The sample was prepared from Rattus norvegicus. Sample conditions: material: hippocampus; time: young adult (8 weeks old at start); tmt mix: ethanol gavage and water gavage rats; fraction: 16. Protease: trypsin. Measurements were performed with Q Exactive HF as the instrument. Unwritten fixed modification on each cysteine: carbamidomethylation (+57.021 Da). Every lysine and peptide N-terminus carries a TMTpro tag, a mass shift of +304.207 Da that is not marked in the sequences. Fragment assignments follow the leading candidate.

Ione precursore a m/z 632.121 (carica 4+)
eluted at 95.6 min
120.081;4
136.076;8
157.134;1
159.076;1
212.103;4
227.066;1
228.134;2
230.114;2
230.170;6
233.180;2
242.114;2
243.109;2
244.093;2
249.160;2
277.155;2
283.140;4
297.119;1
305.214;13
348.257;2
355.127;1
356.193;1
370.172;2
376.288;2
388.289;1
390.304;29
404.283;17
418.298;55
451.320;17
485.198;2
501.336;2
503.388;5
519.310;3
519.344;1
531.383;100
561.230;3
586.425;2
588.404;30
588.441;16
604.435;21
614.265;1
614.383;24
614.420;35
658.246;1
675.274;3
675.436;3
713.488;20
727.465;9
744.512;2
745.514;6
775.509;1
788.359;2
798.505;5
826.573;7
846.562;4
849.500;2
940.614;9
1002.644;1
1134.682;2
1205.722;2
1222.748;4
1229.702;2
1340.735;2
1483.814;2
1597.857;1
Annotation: 614.42 b3, 614.38 y2, 713.49 b4, 451.32 y1, 404.28 b1, 305.21 intact tag, 940.61 b6, 727.47 y3, 136.08 imm(Y), 826.57 b5, 798.51 y4, 283.14 internal PNA, 1222.75 b9, 675.27 internal PNAYDN, 561.23 internal PNAYD, 586.43 a3, 376.29 a1, 1483.81 b11-NH3, 1134.68 b8-NH3, 1205.72 b9-NH3, 501.34 b2, 1597.86 b12-NH3
Proposed sequence: VPIVINPNAYDNLAIYK
How sure: 0.99
Modifications: only the fixed ones
Molecular formula: C106[13C]14H191N23[15N]4O31
Share of listed intensity explained: 37%
Bond coverage: 11 of 16
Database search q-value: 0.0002
Protein: Inactive tyrosine-protein kinase PEAK1 (Peak1, D4A563)
Position in protein: 622-638
Taxon: Rattus norvegicus
Neutral mass: 2524.455 Da